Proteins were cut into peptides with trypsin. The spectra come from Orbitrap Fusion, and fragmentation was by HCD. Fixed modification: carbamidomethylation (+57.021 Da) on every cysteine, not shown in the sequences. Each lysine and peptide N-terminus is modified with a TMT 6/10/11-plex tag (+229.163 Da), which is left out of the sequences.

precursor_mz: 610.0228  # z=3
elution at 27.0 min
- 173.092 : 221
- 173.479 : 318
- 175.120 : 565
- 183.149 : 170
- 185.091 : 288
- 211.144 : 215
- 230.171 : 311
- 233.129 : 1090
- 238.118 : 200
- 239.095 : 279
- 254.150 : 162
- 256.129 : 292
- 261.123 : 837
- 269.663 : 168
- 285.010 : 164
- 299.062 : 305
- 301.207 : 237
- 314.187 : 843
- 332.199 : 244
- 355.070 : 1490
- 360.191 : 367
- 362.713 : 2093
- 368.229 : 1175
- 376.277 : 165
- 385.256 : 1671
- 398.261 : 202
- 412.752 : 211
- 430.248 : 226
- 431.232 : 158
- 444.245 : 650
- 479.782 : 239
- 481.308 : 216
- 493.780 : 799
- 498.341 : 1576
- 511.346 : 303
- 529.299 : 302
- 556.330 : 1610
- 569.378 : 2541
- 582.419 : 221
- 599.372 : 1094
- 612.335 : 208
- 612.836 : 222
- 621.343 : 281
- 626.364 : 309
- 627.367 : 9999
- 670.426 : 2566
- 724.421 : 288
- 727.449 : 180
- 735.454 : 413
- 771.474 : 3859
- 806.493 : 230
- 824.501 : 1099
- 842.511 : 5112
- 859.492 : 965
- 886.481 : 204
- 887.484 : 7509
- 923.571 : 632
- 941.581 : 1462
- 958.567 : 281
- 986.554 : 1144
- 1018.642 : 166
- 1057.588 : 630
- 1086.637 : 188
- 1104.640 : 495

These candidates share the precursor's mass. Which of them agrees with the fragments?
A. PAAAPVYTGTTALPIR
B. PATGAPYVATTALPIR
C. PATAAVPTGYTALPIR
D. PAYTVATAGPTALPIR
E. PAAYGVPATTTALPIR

Candidate B.

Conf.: 99%
Interpreted peaks:
175.120  y1
385.256  y3
498.341  y4
569.378  y5
670.426  y6
771.474  y7
842.511  y8
941.581  y9
1104.640  y10
398.261  b2
556.330  b4
627.367  b5
724.421  b6
887.484  b7
986.554  b8
1057.588  b9
368.229  y3-NH3
824.501  y8-H2O
412.752  y8-H2O++
923.571  y9-H2O
1086.637  y10-H2O
599.372  a5
859.492  a7
173.092  int AT
183.149  int LP-CO
211.144  int LP
233.129  int PY-CO
261.123  int PY
360.191  int PYV
431.232  int APYV
230.171  whole tag